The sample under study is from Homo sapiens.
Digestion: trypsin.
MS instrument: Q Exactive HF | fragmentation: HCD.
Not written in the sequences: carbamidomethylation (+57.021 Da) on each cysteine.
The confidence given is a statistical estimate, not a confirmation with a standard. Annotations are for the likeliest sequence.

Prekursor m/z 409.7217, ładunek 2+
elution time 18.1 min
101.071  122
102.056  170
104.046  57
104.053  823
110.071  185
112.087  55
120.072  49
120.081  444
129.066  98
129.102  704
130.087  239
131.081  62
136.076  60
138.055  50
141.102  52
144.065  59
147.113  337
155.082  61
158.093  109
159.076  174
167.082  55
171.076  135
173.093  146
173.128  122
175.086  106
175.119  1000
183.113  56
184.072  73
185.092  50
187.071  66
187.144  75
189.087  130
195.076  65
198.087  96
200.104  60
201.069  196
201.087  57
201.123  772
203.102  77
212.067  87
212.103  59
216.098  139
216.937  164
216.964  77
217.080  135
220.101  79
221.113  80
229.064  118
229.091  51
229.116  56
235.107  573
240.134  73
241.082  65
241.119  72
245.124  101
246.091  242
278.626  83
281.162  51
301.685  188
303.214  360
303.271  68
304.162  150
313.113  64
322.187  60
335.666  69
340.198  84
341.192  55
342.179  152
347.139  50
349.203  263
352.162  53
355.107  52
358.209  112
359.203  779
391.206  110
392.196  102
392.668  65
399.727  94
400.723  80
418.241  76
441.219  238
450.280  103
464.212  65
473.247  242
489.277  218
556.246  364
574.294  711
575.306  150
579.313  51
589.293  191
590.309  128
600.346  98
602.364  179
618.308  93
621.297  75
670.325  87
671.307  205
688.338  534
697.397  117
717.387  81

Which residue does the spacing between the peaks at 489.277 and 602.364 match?
A residue mass of 113.084, that of leucine or isoleucine (L/I), matches the observed gap of 113.087.

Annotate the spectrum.
y1	175.12
y2	303.21
y3	418.24
y4	489.28
y5	602.36
y5++	301.69
y6	717.39
y6++	359.20
b2	217.08
y1-NH3	158.09
a2	189.09
p-H2O++	400.72
Imm-R-NH3	112.09

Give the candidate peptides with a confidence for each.
TDLADKR
Confidence in the match: near certain

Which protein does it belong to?
Ras-related protein Rab-6A (RAB6A, P20340), residues 128 to 134; number of other genes with the same peptide: 3.

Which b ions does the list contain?
b2.

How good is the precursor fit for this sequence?
theoretical_mz=409.7220; error=-0.7 ppm.